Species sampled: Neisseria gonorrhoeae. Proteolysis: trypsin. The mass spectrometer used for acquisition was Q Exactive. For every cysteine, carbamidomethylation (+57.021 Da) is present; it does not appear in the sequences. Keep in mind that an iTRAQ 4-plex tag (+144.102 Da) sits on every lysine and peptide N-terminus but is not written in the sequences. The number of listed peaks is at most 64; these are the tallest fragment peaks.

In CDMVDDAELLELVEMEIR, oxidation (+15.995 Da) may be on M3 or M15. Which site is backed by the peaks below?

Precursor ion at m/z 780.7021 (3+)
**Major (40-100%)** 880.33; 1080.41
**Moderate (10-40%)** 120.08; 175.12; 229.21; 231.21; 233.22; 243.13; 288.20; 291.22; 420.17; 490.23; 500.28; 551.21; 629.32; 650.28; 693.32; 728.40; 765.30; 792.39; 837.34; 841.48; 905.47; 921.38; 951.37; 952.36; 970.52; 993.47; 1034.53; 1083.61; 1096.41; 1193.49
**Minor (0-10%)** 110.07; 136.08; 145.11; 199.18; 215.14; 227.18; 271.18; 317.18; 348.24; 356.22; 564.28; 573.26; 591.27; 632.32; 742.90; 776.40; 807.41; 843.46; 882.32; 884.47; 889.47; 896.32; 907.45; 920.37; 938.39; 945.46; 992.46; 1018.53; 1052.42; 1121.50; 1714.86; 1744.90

Answer: M15 (CDMVDDAELLELVEM(ox)EIR). Placement on M15 fits b3 at 551.21, b6 at 880.33 and b8 at 1080.41; placement on M3 does not.

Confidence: very strong, 99%
Ions assigned:
| m/z | ion |
|---|---|
| 145.11 | tag ion |
| 175.12 | y1 |
| 199.18 | internal-LL-CO |
| 215.14 | internal-EL-CO |
| 227.18 | internal-LL |
| 243.13 | internal-EL |
| 271.18 | y2-NH3 |
| 288.20 | y2 |
| 356.22 | internal-ELL |
| 420.17 | b2 |
| 500.28 | y4-CH4SO |
| 551.21 | b3 |
| 564.28 | y4 |
| 629.32 | y5-CH4SO |
| 650.28 | b4 |
| 693.32 | y5 |
| 728.40 | y6-CH4SO |
| 765.30 | b5 |
| 792.39 | y6 |
| 841.48 | y7-CH4SO |
| 880.33 | b6 |
| 905.47 | y7 |
| 951.37 | b7 |
| 970.52 | y8-CH4SO |
| 1034.53 | y8 |
| 1052.42 | a8 |
| 1080.41 | b8 |
| 1083.61 | y9-CH4SO |
| 1193.49 | b9 |
Probable second peptide in the scan: ETDTMDTFMESSWYFFR (3+, m/z 779.67): b3 490.23, b4 591.27, y4 632.32, b6 837.34, b7 938.39, y7 992.46, y8 1121.50